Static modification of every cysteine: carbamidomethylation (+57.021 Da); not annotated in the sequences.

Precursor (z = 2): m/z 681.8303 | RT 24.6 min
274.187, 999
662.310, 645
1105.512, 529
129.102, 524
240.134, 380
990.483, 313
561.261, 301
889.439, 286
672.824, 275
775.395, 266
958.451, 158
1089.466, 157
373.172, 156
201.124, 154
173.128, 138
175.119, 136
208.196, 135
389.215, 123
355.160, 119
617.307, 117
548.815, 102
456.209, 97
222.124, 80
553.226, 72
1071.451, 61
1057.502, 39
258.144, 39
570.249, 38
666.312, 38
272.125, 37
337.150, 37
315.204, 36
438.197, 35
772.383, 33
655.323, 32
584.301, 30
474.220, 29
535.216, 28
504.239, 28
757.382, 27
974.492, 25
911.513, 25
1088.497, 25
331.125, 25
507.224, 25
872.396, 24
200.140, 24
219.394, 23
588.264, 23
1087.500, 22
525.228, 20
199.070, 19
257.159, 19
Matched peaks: 175.119 y1 | 274.187 y2 | 389.215 y3 | 504.239 y4 | 561.261 y5 | 662.310 y6 | 775.395 y7 | 889.439 y8 | 990.483 y9 | 1105.512 y10 | 617.307 y11^2+ | 258.144 b2 | 373.172 b3 | 474.220 b4 | 588.264 b5 | 1089.466 b10 | 257.159 y2-NH3 | 757.382 y7-H2O | 1087.500 y10-H2O | 1088.497 y10-NH3 | 240.134 b2-H2O | 355.160 b3-H2O | 456.209 b4-H2O | 570.249 b5-H2O | 1071.451 b10-H2O | 672.824 parent-H2O^2+ | 331.125 int(DTN)
Best match: EKDTNLTGDDVR
Chance of being right: 99%
Explained intensity: 73% | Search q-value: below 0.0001 | Species: Amycolatopsis mediterranei | Residues the ladder does not order: none

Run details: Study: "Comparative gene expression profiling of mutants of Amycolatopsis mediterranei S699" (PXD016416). Sample from Amycolatopsis mediterranei S699. Experimental condition: material: cells. Peptides were generated by digestion with trypsin. MS instrument: Q Exactive.